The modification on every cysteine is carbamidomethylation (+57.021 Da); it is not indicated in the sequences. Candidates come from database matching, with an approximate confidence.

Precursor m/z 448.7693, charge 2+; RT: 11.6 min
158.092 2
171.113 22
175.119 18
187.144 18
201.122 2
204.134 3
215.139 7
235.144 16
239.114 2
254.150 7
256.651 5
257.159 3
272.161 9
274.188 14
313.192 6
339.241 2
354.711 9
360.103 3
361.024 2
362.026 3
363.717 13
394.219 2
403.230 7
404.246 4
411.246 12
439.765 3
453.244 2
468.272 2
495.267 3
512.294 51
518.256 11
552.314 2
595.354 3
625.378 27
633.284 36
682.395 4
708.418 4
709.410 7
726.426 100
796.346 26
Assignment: AVTLTHVR
Match probability: 0.99
Error: +0.1 ppm
Matched intensity: 73%
Assigned peaks:
158.092 2 y1-NH3
171.113 22 b2
175.119 18 y1
187.144 18 TL-CO internal
201.122 2 VT internal
204.134 3 ?
215.139 7 TL internal
235.144 16 ?
239.114 2 TH internal
254.150 7 b3-H2O
256.651 5 y4++
257.159 3 y2-NH3
272.161 9 b3
274.188 14 y2
313.192 6 y5++
339.241 2 ?
354.711 9 y6-H2O++
360.103 3 ?
361.024 2 ?
362.026 3 ?
363.717 13 y6++
394.219 2 y3-NH3
403.230 7 ?
404.246 4 y7-H2O++
411.246 12 y3
439.765 3 precursor-H2O++
453.244 2 TLTH internal
468.272 2 ?
495.267 3 y4-NH3
512.294 51 y4
518.256 11 ?
552.314 2 ?
595.354 3 ?
625.378 27 y5
633.284 36 ?
682.395 4 ?
708.418 4 y6-H2O
709.410 7 ?
726.426 100 y6
796.346 26 ?

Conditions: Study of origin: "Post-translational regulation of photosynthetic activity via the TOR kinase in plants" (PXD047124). The specimen is from Nicotiana benthamiana. Peptides were produced with trypsin as the protease. Acquisition: HCD on Q Exactive.